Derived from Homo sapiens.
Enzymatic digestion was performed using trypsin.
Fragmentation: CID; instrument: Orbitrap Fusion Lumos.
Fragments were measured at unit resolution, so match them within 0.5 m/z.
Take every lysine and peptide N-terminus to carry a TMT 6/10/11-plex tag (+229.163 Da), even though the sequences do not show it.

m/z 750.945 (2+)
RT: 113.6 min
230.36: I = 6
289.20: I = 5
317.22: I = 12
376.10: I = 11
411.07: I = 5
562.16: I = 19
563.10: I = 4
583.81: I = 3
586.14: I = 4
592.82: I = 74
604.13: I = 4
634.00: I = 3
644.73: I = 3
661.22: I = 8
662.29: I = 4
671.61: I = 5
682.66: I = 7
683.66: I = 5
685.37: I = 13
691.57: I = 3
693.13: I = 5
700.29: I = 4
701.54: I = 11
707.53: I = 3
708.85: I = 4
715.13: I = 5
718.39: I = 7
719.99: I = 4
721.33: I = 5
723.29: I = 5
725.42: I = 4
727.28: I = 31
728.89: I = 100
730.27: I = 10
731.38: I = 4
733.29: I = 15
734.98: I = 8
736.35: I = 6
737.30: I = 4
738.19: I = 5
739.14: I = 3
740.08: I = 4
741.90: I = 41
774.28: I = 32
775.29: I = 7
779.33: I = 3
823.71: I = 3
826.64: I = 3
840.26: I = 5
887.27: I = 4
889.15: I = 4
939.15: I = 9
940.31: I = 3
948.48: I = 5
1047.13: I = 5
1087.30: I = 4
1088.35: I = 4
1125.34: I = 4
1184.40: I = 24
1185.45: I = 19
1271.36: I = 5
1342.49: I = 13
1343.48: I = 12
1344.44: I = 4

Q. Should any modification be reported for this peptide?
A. No modifications to list.

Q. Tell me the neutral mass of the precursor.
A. 1499.875 Da, from (m/z − 1.00728) × 2.

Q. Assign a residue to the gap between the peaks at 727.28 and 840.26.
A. That is a gap of 112.98, so it matches leucine or isoleucine (L/I) (residue mass 113.08).

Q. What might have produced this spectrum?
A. SPPTDLVWK - 0.99

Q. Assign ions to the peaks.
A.
* 376.10 = y1
* 562.16 = y2
* 661.22 = y3
* 774.28 = y4
* 1184.40 = y8
* 592.82 = y8²⁺
* 317.22 = b1
* 727.28 = b5
* 840.26 = b6
* 939.15 = b7
* 1125.34 = b8
* 289.20 = a1
* 741.90 = p-H2O²⁺
* 563.10 = y2+i
* 662.29 = y3+i
* 775.29 = y4+i
* 940.31 = b7+i
* 1185.45 = y8+i